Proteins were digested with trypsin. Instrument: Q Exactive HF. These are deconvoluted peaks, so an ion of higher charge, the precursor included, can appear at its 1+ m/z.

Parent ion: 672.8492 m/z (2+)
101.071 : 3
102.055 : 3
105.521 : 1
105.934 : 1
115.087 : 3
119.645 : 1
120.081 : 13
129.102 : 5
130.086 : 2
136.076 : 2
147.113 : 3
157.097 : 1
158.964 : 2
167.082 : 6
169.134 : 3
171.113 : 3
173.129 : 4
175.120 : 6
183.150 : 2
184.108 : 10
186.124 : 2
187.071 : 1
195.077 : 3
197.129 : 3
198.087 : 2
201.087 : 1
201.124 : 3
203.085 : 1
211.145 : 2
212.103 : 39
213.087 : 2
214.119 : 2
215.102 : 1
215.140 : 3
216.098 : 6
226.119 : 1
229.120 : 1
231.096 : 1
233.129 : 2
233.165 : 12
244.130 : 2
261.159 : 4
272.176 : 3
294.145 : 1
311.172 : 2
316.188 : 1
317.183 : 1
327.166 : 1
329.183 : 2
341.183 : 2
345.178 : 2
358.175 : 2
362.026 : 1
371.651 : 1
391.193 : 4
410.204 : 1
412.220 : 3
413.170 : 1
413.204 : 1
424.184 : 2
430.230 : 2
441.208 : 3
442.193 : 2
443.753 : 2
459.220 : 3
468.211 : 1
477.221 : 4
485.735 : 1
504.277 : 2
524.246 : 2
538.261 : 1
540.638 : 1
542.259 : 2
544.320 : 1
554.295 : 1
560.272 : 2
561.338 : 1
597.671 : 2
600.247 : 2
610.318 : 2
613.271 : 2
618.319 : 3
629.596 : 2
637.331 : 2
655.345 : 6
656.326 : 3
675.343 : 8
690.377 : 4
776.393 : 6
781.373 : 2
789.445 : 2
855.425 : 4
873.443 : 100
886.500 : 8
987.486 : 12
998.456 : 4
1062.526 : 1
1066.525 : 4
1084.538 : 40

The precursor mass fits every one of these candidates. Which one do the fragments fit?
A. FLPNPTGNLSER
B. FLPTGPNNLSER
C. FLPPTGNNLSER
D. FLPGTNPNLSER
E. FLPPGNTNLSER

Option A.

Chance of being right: 99%
Ions assigned: 175.120 y1; 391.193 y3; 504.277 y4; 618.319 y5; 675.343 y6; 776.393 y7; 873.443 y8; 987.486 y9; 1084.538 y10; 261.159 b2; 855.425 y8-H2O; 485.735 y9-NH3²⁺; 1066.525 y10-H2O; 233.165 a2; 173.129 int LS-CO; 183.150 int LP-CO; 184.108 int PN-CO; 201.124 int LS; 211.145 int LP; 212.103 int PN; 410.204 int PNPT; 102.055 imm(E); 120.081 imm(F)